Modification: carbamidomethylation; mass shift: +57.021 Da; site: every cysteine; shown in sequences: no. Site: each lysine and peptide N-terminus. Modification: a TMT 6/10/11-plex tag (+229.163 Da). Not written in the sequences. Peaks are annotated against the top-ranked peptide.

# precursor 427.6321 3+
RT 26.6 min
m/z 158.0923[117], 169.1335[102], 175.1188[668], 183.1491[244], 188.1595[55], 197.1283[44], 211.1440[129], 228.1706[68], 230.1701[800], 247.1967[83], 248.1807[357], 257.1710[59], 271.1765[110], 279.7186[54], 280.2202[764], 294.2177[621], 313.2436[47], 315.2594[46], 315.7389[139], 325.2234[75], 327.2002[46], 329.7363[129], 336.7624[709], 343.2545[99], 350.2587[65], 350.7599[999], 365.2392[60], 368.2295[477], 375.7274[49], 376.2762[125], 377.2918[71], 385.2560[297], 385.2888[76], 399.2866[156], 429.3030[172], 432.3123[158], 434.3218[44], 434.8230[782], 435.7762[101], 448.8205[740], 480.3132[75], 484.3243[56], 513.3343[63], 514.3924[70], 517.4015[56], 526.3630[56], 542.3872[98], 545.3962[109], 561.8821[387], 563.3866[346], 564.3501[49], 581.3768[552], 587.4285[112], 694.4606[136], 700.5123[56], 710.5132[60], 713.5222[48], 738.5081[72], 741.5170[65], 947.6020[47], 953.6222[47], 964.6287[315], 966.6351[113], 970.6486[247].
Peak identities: [(175.1188, "y1"), (385.2560, "y3"), (484.3243, "y4"), (581.3768, "y5"), (694.4606, "y6"), (587.4285, "b1"), (294.2177, "b1²⁺"), (700.5123, "b2"), (350.7599, "b2²⁺"), (399.2866, "b3²⁺"), (448.8205, "b4²⁺"), (158.0923, "y1-NH3"), (271.1765, "y2-NH3"), (368.2295, "y3-NH3"), (564.3501, "y5-NH3"), (230.1701, "cleaved tag")]
Best candidate: KIPVPLR - 0.99
Mods: only the fixed ones | Chemical formula: C55[13C]8H111N13[15N]2O12 | Precursor error: -0.1 ppm | Intensity explained: 45% | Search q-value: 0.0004 | Protein: Eukaryotic translation initiation factor 2 subunit 3, Y-linked (Eif2s3y, C9WPN6) | Residues: 242-248 | Species: Rattus norvegicus | Observed mass: 1279.874 Da

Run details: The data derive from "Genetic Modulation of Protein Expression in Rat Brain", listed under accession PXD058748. The sample under study is from Rattus norvegicus. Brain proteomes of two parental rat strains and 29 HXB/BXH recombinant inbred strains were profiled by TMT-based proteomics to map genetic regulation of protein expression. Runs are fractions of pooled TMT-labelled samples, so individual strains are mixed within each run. Sample conditions: material: whole brain. Peptides were generated by digestion with trypsin. Instrument used: Orbitrap Fusion. Fragmentation used: HCD.